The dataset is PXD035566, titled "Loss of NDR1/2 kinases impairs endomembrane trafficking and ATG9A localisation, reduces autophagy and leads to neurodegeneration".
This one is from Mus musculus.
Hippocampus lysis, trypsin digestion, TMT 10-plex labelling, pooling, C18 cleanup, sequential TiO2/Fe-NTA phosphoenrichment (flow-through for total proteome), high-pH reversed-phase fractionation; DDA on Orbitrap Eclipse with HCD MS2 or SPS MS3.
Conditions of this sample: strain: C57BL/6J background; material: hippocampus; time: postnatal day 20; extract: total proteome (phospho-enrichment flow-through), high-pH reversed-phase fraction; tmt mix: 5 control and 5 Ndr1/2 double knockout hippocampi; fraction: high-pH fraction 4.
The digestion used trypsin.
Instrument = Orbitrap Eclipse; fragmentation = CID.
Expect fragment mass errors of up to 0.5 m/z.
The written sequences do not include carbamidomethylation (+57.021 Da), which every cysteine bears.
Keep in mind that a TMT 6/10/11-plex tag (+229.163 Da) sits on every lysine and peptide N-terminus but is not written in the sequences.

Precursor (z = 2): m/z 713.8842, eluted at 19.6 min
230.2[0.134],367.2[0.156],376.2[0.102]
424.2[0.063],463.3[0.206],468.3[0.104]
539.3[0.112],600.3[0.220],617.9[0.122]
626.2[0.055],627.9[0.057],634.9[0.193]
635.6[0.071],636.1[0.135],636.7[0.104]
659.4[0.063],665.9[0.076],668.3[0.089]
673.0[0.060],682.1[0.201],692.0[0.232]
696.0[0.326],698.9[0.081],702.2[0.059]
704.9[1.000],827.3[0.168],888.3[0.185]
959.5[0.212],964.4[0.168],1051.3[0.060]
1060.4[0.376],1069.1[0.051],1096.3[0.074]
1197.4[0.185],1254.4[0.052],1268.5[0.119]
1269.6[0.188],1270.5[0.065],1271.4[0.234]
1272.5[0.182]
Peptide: HTACQHSK
Estimated probability: 0.99
PTMs: only the fixed ones; Chemical formula: C54[13C]8H101N17[15N]2O17S; Precursor mass error: -1.0 ppm; Backbone bonds with an ion: 6 of 7; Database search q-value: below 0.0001; Residues the ladder does not order: C4-Q5
Peak identities: 367.2 (b1), 376.2 (y1), 463.3 (y2), 468.3 (b2), 539.3 (b3), 600.3 (y3), 704.9 (precursor-H2O++), 827.3 (b5), 959.5 (y6), 964.4 (b6), 1060.4 (y7)